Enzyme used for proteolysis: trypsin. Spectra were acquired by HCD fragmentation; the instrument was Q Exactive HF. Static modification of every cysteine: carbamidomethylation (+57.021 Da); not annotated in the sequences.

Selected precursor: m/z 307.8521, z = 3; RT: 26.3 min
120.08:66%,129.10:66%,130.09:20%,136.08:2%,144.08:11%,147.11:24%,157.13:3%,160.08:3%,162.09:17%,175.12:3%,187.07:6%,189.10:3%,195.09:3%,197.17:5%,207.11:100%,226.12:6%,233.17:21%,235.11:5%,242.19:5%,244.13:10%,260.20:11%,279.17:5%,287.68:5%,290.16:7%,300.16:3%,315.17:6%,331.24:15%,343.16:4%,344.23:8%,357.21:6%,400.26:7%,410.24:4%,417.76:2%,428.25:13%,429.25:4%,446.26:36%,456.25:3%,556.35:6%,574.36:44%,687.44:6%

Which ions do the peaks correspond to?
120.08  imm F
129.10  y1-H2O
130.09  y1-NH3
147.11  y1
187.07  int. DA
207.11  a2
235.11  b2
242.19  y2-H2O
244.13  int. KD
260.20  y2
279.17  y5-NH3++
287.68  y5++
300.16  int. DAL
315.17  int. KDA
331.24  y3
344.23  y6++
357.21  int. IKD
417.76  y7++
428.25  y4-H2O
446.26  y4
556.35  y5-H2O
574.36  y5
687.44  y6

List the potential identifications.
SFIKDALK, 0.99

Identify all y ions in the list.
y1, y2, y3, y4, y5, y6 and y7.

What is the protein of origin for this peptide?
Stanniocalcin-2 (STC2, O76061), residues 101 to 108.

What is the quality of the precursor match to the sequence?
From the calculated m/z, 307.8516, an error of +1.5 ppm follows.